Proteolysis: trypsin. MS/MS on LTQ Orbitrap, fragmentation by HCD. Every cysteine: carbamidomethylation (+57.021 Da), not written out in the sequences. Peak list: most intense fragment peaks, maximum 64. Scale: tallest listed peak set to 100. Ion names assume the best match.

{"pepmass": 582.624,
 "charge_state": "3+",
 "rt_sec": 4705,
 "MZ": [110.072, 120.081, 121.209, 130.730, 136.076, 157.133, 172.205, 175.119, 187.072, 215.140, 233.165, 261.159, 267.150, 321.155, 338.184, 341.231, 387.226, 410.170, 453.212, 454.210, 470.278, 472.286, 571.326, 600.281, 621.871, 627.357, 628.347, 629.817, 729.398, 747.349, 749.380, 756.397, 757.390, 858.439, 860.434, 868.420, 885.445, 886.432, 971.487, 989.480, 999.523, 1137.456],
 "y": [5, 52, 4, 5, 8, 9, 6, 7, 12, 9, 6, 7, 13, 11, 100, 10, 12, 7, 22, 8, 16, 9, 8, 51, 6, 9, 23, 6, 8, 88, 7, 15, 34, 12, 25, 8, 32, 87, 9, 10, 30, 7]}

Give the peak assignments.
338.184 -> y2; 747.349 -> y5; 886.432 -> b8; 120.081 -> imm F; 600.281 -> y4; 757.390 -> b7; 999.523 -> b9; 860.434 -> y6; 628.347 -> b6; 453.212 -> y3; 470.278 -> b4; 187.072 -> internal-GE; 858.439 -> a8; 321.155 -> y2-17; 989.480 -> y7; 341.231 -> b3; 571.326 -> b5; 729.398 -> a7; 868.420 -> b8-18; 136.076 -> imm Y; 410.170 -> internal-FFD; 175.119 -> y1

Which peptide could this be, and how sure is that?
- RAIQ(+0.98)TGEELFFDYR - 99%

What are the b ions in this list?
b3, b4, b5, b6, b7, b8 and b9.

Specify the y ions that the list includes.
y1, y2, y3, y4, y5, y6 and y7.

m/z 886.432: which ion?
The ion b8 gives the peak at m/z 886.432; it corresponds to the first 8 residues (RAIQTGEE), charge 1+.